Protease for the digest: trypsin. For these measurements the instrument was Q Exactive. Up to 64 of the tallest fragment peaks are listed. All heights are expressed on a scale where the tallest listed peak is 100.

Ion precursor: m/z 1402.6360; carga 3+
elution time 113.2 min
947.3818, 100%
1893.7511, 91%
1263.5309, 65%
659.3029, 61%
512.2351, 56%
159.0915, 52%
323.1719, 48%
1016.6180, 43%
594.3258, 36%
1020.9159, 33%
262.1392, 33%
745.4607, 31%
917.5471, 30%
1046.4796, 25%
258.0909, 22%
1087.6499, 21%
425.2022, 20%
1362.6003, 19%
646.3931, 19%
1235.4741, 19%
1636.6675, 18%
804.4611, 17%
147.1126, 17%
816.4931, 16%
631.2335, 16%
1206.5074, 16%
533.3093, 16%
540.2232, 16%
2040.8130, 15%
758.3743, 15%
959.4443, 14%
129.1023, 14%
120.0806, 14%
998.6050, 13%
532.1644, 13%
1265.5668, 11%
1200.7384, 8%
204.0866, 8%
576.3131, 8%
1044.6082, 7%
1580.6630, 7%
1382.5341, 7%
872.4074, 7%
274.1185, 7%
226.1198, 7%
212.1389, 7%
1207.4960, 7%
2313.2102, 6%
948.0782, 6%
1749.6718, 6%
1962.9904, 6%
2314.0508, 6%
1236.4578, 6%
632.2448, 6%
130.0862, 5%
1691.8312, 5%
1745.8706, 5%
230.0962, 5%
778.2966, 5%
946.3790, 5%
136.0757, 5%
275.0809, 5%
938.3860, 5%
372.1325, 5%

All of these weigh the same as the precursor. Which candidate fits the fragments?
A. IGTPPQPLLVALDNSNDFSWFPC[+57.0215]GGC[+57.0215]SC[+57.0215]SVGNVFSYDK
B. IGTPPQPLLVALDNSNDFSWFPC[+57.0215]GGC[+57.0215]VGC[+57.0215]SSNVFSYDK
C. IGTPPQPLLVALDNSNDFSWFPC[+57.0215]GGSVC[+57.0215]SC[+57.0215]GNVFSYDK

B. Count of matched b and y ions: 19 for A, 23 for B and 18 for C.

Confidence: 0.99
Explained peaks: 120.0806 = F immonium, 129.1023 = y1-H2O, 130.0862 = y1-NH3, 136.0757 = Y immonium, 147.1126 = y1, 159.0915 = W immonium, 226.1198 = PQ internal, 230.0962 = PC[+57.0215]-CO internal, 258.0909 = PC[+57.0215] internal, 262.1392 = y2, 274.1185 = SW internal, 275.0809 = C[+57.0215]GG internal, 323.1719 = PPQ internal, 372.1325 = PC[+57.0215]GG internal, 425.2022 = y3, 512.2351 = y4, 532.1644 = PC[+57.0215]GGC[+57.0215] internal, 533.3093 = PPQPL internal, 576.3131 = b6-H2O, 594.3258 = b6, 631.2335 = PC[+57.0215]GGC[+57.0215]V internal, 646.3931 = PPQPLL internal, 659.3029 = y5, 758.3743 = y6, 804.4611 = b8, 872.4074 = y7, 917.5471 = b9, 938.3860 = y17-H2O^2, 947.3818 = y17^2, 959.4443 = y8, 998.6050 = b10-H2O, 1016.6180 = b10, 1020.9159 = y18^2, 1046.4796 = y9, 1087.6499 = b11, 1200.7384 = b12, 1206.5074 = y10, 1263.5309 = y11, 1362.6003 = y12, 1636.6675 = y15, 1893.7511 = y17, 1962.9904 = b19-NH3, 2040.8130 = y18